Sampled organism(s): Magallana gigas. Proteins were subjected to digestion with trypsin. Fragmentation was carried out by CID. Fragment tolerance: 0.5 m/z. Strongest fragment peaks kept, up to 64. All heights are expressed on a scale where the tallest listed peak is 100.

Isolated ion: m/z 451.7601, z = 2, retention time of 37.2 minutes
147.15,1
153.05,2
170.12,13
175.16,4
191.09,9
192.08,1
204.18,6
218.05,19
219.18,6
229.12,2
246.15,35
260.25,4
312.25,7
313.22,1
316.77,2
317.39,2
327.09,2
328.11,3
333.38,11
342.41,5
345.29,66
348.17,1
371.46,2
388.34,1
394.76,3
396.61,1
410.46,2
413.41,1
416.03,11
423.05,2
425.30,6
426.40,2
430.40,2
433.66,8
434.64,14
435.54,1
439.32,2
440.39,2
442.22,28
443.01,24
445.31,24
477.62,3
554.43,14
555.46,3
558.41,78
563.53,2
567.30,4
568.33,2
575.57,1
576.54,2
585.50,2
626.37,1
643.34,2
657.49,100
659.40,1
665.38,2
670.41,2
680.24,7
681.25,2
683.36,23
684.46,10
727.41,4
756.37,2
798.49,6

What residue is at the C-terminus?
K (lysine).

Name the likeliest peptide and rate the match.
NMVLGQLK
Confidence: firm
Alternative assignments: n/a

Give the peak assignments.
a2+ = 218.05, b2+ = 246.15, y2+ = 260.25, b3-NH3+ = 328.11, b3+ = 345.29, y7++ = 394.76, y4+ = 445.31, y5+ = 558.41, b6+ = 643.34, y6+ = 657.49, b7+ = 756.37

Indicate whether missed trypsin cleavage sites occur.
No missed cleavages.

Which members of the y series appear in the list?
y2, y4, y5, y6 and y7.

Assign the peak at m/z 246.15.
The ion observed at m/z 246.15 is b2+. It represents the first 2 residues (NM), charge 1+.

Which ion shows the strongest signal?
That's y6+ at m/z 657.49, in other words the last 6 residues (VLGQLK), charge 1+.